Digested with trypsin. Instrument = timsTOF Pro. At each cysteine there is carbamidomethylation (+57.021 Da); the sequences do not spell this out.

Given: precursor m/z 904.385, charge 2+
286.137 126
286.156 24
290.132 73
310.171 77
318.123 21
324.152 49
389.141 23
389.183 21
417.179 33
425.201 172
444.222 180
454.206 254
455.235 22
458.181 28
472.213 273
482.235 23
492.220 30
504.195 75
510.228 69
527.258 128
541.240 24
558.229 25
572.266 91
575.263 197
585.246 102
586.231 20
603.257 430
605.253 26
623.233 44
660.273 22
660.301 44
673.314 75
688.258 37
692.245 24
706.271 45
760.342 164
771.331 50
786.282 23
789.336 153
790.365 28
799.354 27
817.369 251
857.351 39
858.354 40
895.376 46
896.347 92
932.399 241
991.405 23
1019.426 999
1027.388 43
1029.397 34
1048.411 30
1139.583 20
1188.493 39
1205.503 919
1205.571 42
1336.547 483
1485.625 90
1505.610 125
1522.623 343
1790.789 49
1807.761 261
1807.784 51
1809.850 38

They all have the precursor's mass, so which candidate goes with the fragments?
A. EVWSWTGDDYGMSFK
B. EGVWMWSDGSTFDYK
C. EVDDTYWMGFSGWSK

EGVWMWSDGSTFDYK, labeled B. Looking at matched b and y ions, we get 1 for A, 17 for B and 0 for C.

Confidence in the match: 99%
Ions assigned: 286.137 [b3], 286.156 [internal VW], 290.132 [internal WM-CO], 310.171 [y2], 318.123 [internal WM], 389.141 [internal WSD], 425.201 [y3], 444.222 [a4], 454.206 [b4-H2O], 458.181 [y8-NH3^2], 472.213 [b4], 572.266 [y4], 575.263 [a5], 585.246 [b5-H2O], 603.257 [b5], 660.273 [y11-NH3^2], 673.314 [y5], 760.342 [y6], 771.331 [b6-H2O], 789.336 [b6], 799.354 [y7-H2O], 817.369 [y7], 858.354 [b7-H2O], 895.376 [precursor-H2O^2], 932.399 [y8], 991.405 [b8], 1019.426 [y9], 1048.411 [b9], 1188.493 [y10-NH3], 1205.503 [y10], 1336.547 [y11], 1505.610 [y12-NH3], 1522.623 [y12], 1807.761 [precursor]